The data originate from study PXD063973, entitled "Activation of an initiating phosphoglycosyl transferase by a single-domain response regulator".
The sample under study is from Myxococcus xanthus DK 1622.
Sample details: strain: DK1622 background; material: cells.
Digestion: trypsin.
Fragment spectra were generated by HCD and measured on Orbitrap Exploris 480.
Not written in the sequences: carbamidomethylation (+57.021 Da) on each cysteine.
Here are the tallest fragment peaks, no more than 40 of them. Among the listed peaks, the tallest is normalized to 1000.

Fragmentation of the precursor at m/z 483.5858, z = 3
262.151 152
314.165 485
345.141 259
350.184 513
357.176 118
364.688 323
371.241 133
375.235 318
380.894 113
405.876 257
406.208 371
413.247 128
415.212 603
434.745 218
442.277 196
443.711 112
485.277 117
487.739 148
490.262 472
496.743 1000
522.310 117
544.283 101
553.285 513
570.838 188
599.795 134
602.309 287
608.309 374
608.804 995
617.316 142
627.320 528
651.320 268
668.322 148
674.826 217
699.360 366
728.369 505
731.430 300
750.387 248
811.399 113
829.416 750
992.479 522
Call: GVTAHAGGVPCAPVR
Estimated probability: 0.90
Modified residues: only the fixed ones
Formula: C61H101N21O18S
Share of listed intensity explained: 16%
Bonds covered: 5 of 14
Source protein: NAD+ kinase (MXAN_6541, Q1CY60)
Neutral mass: 1447.736 Da
Ion assignments:
m/z 350.184: y(6)++
m/z 371.241: y(3)+
m/z 442.277: y(4)+
m/z 602.309: y(5)+
m/z 651.320: b(8)+
m/z 699.360: y(6)+
m/z 750.387: b(9)+